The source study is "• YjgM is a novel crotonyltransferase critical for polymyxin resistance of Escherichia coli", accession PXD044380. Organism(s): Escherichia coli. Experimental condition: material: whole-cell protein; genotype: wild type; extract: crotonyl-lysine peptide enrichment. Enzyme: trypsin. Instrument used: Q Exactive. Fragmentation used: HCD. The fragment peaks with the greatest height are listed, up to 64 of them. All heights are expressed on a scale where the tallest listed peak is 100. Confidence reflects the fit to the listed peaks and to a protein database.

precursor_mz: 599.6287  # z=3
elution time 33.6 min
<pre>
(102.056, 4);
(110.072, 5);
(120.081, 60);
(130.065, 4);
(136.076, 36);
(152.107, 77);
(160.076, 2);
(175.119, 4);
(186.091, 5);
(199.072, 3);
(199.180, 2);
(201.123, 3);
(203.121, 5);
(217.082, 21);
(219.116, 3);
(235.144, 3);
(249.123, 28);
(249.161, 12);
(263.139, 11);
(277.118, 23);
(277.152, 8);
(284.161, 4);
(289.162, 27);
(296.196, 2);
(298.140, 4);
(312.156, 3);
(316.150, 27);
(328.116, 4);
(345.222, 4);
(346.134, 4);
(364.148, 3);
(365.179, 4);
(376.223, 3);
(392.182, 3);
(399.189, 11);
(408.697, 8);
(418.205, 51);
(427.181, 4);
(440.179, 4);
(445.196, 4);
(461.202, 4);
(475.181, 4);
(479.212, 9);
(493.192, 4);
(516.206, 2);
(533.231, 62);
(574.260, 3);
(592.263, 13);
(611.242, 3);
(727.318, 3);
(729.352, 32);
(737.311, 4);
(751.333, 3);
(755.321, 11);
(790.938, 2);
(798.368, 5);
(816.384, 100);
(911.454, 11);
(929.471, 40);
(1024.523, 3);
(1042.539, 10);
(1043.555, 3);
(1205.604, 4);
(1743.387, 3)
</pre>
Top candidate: FESEVYILSK(cr)DEGGR
Confidence: 99%
Modified residues: crotonylation on K10; Monoisotopic mass: 1795.8628 Da; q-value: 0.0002; Protein: Elongation factor Tu (tufA, P0A6N3); Position in protein: 305-319; Order taken from the database: F1-E2
Identified fragments:
175.119 → y1
289.162 → y3
418.205 → y4
533.231 → y5
729.352 → y6
365.179 → y6^2+
816.384 → y7
408.697 → y7^2+
929.471 → y8
1042.539 → y9
1205.604 → y10
277.118 → b2
364.148 → b3
493.192 → b4
592.263 → b5
755.321 → b6
516.206 → y5-NH3
798.368 → y7-H2O
911.454 → y8-H2O
346.134 → b3-H2O
475.181 → b4-H2O
574.260 → b5-H2O
737.311 → b6-H2O
249.123 → a2
199.072 → ES-H2O internal
201.123 → LS internal
217.082 → ES internal
235.144 → VY-CO internal
263.139 → VY internal
284.161 → SK(cr) internal
298.140 → SEV-H2O internal
312.156 → K(cr)D internal
316.150 → SEV internal
376.223 → VYI internal
392.182 → EVY internal
399.189 → SK(cr)D internal
445.196 → ESEV internal
479.212 → SEVY internal
102.056 → immonium E
120.081 → immonium F
136.076 → immonium Y